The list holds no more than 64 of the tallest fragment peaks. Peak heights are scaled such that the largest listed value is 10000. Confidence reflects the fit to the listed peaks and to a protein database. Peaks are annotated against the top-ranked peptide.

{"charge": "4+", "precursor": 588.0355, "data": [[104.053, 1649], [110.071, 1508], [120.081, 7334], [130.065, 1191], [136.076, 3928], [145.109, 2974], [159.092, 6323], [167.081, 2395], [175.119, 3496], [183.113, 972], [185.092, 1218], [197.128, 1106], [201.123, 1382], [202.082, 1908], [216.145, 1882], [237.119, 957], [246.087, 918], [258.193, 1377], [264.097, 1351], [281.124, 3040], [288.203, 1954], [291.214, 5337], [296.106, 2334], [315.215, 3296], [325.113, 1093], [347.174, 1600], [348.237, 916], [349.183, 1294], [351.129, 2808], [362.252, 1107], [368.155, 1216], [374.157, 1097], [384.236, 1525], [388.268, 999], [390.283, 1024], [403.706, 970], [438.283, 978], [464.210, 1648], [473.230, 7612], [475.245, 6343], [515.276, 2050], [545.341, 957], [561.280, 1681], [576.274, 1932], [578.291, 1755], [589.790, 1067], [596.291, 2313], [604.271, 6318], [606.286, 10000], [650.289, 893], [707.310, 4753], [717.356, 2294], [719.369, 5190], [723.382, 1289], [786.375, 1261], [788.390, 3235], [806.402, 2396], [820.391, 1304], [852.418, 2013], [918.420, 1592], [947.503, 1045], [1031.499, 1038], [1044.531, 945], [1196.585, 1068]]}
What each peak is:
* 120.08 = imm(F)
* 159.09 = imm(W)
* 707.31 = y6+
* 175.12 = y1+
* 145.11 = intact tag
* 596.29 = b4+
* 561.28 = b9-H2O++
* 464.21 = y4+
* 347.17 = b5++
* 110.07 = imm(H)
* 820.39 = y7+
* 349.18 = y3+
* 1196.59 = b10+
* 589.79 = b10-H2O++
* 650.29 = y5+
Hits:
1. (itraq4)-QGHEPPTFTGWFLGWDSSR [99%]
Matched intensity: 26% | Bond coverage: 9 of 18 | Protein: Scinderin (Scin, Q60604) | Residues: 696-714 | Measured neutral mass: 2348.113 Da | Residues the ladder does not order: Q1-E4, P6-G10, W11-F12

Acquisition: The biological material was derived from Mus musculus. Sample details: material: sperm; itraq mix: Cmtm4 knockout and wild type. Digestion enzyme: trypsin. Source instrument: Q Exactive.